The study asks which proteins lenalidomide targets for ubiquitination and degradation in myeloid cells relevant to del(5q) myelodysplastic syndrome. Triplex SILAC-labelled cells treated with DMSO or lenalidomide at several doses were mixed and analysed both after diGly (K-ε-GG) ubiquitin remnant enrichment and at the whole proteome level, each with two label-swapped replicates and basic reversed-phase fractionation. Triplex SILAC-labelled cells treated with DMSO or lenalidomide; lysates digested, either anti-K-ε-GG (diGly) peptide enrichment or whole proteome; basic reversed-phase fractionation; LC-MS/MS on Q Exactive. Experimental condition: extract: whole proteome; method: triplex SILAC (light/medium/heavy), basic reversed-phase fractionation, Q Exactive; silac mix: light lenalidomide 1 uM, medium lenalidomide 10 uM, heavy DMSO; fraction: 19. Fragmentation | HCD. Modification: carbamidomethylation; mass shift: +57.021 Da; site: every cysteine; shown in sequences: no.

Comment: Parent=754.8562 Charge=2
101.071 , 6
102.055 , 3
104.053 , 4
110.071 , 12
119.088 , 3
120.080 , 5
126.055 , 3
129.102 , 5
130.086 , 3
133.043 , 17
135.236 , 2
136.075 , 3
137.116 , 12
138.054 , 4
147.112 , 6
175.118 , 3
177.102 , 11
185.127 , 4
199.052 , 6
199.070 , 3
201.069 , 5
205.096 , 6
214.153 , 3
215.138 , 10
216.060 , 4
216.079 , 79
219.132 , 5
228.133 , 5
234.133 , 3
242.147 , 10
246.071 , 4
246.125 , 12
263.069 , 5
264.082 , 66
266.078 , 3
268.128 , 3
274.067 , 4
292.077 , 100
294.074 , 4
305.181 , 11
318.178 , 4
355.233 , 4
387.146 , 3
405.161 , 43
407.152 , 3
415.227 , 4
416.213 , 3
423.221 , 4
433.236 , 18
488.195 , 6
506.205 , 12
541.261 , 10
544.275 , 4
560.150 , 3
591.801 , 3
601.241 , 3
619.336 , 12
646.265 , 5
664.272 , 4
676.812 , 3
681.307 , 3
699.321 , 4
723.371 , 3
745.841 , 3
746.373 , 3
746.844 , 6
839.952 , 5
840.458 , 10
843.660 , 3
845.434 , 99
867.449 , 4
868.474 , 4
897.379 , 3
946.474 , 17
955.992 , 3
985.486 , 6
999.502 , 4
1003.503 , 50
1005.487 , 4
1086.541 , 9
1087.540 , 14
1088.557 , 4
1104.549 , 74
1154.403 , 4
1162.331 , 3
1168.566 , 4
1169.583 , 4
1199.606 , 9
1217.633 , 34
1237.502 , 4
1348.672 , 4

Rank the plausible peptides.
CMLTGTPESVQSAK - 99%

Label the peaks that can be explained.
147.112: y1 | 305.181: y3 | 433.236: y4 | 619.336: y6 | 845.434: y8 | 423.221: y8++ | 946.474: y9 | 1003.503: y10 | 1104.549: y11 | 1217.633: y12 | 1348.672: y13 | 292.077: b2 | 405.161: b3 | 506.205: b4 | 664.272: b6 | 129.102: y1-H2O | 130.086: y1-NH3 | 415.227: y4-H2O | 416.213: y4-NH3 | 985.486: y10-H2O | 1086.541: y11-H2O | 1199.606: y12-H2O | 274.067: b2-H2O | 387.146: b3-H2O | 488.195: b4-H2O | 646.265: b6-H2O | 133.043: a1 | 264.082: a2 | 745.841: prec-H2O++ | 215.138: internal LT | 228.133: internal VQ | 541.261: internal PESVQ | 101.071: imm(Q) | 102.055: imm(E) | 104.053: imm(M)

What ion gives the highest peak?
m/z 292.077 = b2; the first 2 residues (CM), charge 1+.

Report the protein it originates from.
Far upstream element-binding protein 1 (FUBP1, Q96AE4), residues 148 to 161.